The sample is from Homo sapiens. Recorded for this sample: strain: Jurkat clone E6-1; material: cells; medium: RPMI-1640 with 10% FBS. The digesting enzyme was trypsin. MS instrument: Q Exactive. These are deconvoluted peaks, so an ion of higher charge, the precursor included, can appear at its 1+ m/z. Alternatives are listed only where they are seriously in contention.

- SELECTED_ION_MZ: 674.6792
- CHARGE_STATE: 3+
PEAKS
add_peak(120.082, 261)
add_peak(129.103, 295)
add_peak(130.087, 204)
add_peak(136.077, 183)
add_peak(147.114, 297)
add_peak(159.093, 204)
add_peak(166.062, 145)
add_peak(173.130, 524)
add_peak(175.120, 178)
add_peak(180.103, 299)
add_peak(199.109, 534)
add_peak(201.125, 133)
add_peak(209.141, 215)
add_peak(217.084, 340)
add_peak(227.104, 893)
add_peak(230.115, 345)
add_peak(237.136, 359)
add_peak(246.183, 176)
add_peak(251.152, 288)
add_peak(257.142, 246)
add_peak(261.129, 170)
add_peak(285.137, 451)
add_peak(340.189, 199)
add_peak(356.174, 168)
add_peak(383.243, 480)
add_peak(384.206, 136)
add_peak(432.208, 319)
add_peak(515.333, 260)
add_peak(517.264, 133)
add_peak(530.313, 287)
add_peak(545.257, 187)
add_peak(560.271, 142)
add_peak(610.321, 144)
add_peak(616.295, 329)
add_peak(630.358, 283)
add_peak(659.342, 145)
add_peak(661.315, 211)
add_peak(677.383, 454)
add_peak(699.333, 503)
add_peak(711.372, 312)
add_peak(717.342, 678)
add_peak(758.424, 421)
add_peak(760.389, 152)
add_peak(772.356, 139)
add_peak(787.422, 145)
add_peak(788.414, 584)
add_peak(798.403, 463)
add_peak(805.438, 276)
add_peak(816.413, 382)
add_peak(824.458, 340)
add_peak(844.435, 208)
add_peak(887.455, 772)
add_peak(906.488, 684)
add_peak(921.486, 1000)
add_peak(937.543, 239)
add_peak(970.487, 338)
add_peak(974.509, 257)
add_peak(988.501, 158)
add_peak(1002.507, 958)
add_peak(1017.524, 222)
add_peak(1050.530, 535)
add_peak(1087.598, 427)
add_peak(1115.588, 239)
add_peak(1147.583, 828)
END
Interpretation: IM[+15.9949]FHATVATQTQFFHVK
Chance of being right: 99%
Modifications: oxidation on M2
Formula: C94H140N24O24S
Error: -1.7 ppm
Explained intensity: 41%
Source protein: Gamma-interferon-inducible protein 16 (IFI16, Q16666)
Protein positions: 227-243
Taxon: Homo sapiens
Measured neutral mass: 2021.016 Da
Order taken from the database: I1-M2, F3-H4
Matched peaks:
  147.11 y1
  246.18 y2
  383.24 y3
  530.31 y4
  677.38 y5
  805.44 y6
  906.49 y7
  261.13 b2
  545.26 b4
  616.30 b5
  717.34 b6
  816.41 b7
  887.46 b8
  988.50 b9
  129.10 y1-H2O
  130.09 y1-NH3
  788.41 y6-NH3
  1017.52 y8-NH3
  699.33 b6-H2O
  798.40 b7-H2O
  970.49 b9-H2O
  517.26 a4
  356.17 int FHA
  384.21 int FHV
  432.21 int FFH
  120.08 F immonium